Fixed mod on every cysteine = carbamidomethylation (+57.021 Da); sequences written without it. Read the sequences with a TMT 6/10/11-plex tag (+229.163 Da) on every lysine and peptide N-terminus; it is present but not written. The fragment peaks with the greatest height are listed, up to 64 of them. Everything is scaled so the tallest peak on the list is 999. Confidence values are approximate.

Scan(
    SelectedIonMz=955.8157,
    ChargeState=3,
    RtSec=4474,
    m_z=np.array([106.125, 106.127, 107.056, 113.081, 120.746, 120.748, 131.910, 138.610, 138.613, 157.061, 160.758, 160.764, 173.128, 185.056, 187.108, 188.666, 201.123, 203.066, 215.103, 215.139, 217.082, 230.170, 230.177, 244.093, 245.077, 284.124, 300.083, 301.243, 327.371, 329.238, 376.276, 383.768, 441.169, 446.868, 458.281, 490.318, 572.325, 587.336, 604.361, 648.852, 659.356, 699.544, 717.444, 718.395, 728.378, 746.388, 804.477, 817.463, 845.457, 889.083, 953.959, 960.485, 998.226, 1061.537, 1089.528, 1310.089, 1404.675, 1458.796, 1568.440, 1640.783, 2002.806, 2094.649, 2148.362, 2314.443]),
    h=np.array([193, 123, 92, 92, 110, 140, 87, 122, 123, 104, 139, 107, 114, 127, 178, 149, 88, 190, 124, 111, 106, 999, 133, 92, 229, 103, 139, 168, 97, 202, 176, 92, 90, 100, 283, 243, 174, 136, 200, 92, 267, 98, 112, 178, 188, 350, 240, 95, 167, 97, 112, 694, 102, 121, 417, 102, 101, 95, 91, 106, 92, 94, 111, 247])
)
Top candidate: VEGGSSVDEISDVDSDQLSLNNK (99%)
Chemical formula: C113[13C]8H199N29[15N]2O48
Theoretical neutral mass: 2864.4293 Da
Precursor mass error: -1.4 ppm
Explained intensity: 53%
Bonds covered: 14 of 22
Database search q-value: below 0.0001
Observed mass: 2864.425 Da
Order not shown by the fragments: I10-D12, V13-L18
Peak annotations: 230.170 tag ion; 244.093 int EGG; 301.243 a1; 329.238 b1; 376.276 y1; 458.281 b2; 490.318 y2; 572.325 b4; 587.336 y3-NH3; 604.361 y3; 659.356 b5; 717.444 y4; 718.395 a6; 728.378 b6-H2O; 746.388 b6; 804.477 y5; 817.463 a7; 845.457 b7; 960.485 b8; 1061.537 a9; 1089.528 b9; 1404.675 b12

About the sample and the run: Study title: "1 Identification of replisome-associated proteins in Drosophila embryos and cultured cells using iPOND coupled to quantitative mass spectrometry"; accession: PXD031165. Species: Drosophila melanogaster. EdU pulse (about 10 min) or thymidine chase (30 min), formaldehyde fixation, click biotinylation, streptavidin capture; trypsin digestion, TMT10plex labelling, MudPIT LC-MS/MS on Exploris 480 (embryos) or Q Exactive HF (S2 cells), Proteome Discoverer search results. The sample: material: whole embryos; time: 3-5 h after egg laying (post-MZT); extract: iPOND streptavidin pull-down of EdU-labelled nascent chromatin; multiplexed conditions: EdU pulse and thymidine chase replicates. The protein sample was treated with trypsin for digestion. Precursor fragmentation: HCD.